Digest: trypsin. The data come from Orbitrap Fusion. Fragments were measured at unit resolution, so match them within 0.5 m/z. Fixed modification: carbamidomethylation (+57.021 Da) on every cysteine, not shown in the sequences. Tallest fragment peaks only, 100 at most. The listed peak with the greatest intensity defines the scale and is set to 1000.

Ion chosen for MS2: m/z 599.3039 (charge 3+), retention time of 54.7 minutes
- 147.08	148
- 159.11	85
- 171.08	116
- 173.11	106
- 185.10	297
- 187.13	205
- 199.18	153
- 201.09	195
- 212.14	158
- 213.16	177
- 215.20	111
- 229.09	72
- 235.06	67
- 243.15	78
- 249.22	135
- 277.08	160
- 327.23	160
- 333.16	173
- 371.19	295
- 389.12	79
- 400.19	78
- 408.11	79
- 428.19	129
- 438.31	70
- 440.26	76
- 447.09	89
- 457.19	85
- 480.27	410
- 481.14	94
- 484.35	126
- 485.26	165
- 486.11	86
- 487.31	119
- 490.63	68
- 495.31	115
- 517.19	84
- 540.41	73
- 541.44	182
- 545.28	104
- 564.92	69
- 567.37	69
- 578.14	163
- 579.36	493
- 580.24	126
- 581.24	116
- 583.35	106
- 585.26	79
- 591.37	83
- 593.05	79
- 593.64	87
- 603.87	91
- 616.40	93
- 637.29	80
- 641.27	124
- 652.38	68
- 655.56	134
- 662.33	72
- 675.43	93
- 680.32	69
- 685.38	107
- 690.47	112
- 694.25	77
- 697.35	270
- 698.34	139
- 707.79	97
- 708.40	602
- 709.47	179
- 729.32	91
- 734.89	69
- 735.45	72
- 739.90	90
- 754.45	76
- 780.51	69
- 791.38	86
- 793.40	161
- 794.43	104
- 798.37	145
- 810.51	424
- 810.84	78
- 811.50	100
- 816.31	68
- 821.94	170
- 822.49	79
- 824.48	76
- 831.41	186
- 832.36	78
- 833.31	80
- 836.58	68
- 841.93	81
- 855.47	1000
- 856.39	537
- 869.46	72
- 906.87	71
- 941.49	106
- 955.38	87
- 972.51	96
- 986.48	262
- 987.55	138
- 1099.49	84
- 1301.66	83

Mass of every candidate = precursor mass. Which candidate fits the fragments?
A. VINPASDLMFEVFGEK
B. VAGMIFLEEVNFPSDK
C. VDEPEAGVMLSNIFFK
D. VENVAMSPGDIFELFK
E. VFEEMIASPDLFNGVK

Option A.

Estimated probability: 99%
Ion assignments: {"147.08": "y1", "333.16": "y3", "480.27": "y4", "579.36": "y5", "708.40": "y6", "855.47": "y7", "428.19": "y7++", "986.48": "y8", "1099.49": "y9", "1301.66": "y11", "735.45": "y13++", "213.16": "b2", "327.23": "b3", "495.31": "b5", "697.35": "b7", "810.51": "b8", "941.49": "b9", "680.32": "b7-NH3", "185.10": "a2", "593.64": "parent-H2O+++", "481.14": "y4 M+1", "580.24": "y5 M+1", "698.34": "b7 M+1", "709.47": "y6 M+1", "856.39": "y7 M+1", "987.55": "y8 M+1"}